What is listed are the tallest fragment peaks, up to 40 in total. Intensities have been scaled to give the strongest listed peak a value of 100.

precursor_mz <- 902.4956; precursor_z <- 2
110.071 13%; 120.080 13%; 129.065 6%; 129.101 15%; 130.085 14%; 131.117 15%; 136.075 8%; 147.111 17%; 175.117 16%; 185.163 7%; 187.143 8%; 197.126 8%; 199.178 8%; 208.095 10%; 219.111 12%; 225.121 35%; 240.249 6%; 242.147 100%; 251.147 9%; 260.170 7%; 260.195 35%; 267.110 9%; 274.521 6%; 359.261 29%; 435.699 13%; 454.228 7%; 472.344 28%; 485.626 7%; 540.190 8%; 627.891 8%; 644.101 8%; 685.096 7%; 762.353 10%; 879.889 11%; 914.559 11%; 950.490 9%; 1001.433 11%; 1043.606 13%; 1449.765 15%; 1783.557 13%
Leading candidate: IQIGNSFENQSILVLK at M+1
Est. probability: 60%
Close rivals: IQIGN[Deamidated]SFENQSILVLK - 30%
Source protein: Carboxypeptidase A5 (CPA5, Q8WXQ8)
What each peak is (best match): b2 = 242.147; b2-17 = 225.121; y2 = 260.195; y3 = 359.261; y4 = 472.344; y1 = 147.111; y1-18 = 129.101; y1-17 = 130.085; imm. F = 120.080; y9 = 1043.606; y8 = 914.559

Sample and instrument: Derived from Homo sapiens. Peptides were generated by digestion with trypsin. Fragmentation = HCD.